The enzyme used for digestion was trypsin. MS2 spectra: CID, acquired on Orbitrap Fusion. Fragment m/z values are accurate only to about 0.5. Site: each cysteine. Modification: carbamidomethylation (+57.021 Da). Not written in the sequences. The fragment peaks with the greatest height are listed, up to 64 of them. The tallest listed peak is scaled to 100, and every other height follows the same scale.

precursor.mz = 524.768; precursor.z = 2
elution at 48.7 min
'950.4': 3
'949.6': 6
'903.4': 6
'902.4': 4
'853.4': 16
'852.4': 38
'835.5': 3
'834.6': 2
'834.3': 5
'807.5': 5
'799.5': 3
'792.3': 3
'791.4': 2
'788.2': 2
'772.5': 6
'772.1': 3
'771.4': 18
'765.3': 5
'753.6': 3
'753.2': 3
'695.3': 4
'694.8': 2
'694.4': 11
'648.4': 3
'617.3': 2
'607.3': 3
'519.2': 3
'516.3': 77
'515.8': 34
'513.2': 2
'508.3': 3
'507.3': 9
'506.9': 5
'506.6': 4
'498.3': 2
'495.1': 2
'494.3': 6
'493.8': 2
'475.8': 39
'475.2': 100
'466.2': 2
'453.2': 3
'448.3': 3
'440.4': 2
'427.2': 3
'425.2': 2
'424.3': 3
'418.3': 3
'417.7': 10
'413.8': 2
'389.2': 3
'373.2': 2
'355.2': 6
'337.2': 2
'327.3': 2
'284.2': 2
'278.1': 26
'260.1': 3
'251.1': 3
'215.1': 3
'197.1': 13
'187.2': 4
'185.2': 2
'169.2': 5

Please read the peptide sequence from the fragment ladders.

For the precursor at m/z 524.768 in charge state 2+, the neutral mass is 1047.521 Da.

y-ion ladder, read starting at the C-terminus, from H2O plus a proton (19.018):
y2 278.1: +259.1 = a gap (could be C(+57.02) + V, or K/Q + M, in either order)
y4 494.3: +216.2 = a gap (could be D + T, or E + S, in either order)
y5 607.3: +113.0 = L/I
y6 694.4: +87.1 = S
y7 765.3: +70.9 = A
y8 852.4: +87.1 = S
y9 949.6: +97.2 = P
MH+ exceeds the last y ion by 98.9, corresponding to V

The b ions, taken from the N-terminus, build up from a proton (1.007):
b2 197.1: +196.1 = a gap (could be P + V, in either order)
b3 284.2: +87.1 = S
b4 355.2: +71.0 = A
b ion 771.4: +416.2 = a stretch that the mass alone does not identify
b ion 902.4: +131.0 = M
From the end of the b ladder to the whole peptide (MH+, less water): 128.1 = K/Q

Sequence with mass gaps: VPSASL[216.2 Da]M(K/Q). Read L as L or I.

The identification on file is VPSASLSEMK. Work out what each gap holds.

The gap of 216.2 is SE, calculated 216.075.
Its calculated mass is 1047.527 Da, and the precursor gives 1047.521.

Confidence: very strong, 99%
Fragment annotation: 475.2 -> y9^2+, 852.4 -> y8, 515.8 -> prec-H2O^2+, 278.1 -> y2, 771.4 -> b8, 853.4 -> y8 iso1, 197.1 -> b2, 694.4 -> y6, 417.7 -> y8-H2O^2+, 494.3 -> y4, 355.2 -> b4, 949.6 -> y9, 765.3 -> y7, 169.2 -> a2, 902.4 -> b9, 424.3 -> b5-H2O, 389.2 -> y3-H2O, 607.3 -> y5, 337.2 -> b4-H2O, 284.2 -> b3, 495.1 -> y4 iso1